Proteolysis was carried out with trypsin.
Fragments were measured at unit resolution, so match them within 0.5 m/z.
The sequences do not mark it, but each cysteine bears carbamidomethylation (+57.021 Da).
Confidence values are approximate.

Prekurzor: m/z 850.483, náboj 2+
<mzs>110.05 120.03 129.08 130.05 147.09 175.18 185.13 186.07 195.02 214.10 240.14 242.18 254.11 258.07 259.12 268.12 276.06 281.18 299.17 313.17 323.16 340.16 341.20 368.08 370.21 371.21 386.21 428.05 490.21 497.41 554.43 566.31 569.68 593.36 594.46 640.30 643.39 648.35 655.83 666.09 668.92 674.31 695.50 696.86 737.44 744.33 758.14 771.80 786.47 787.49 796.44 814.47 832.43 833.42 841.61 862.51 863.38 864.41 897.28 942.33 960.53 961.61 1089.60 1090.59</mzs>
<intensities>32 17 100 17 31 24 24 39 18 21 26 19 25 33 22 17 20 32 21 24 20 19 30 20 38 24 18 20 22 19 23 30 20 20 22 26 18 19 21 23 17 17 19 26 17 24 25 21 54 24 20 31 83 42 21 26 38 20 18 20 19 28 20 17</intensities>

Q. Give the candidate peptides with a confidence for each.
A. GKLALQEKPSTGTLEK
ID confidence: very strong

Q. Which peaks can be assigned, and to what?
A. 129.08 y1-H2O+, 147.09 y1+, 186.07 b2+, 276.06 y2+, 281.18 b3-H2O+, 299.17 b3+, 370.21 b4+, 490.21 y4+, 593.36 b6-H2O+, 594.46 b6-NH3+, 648.35 y6+, 666.09 y12++, 758.14 y14++, 832.43 y8+, 833.42 y8+ isotope, 841.61 parent-H2O++, 960.53 y9+, 1089.60 y10+, 1090.59 y10+ isotope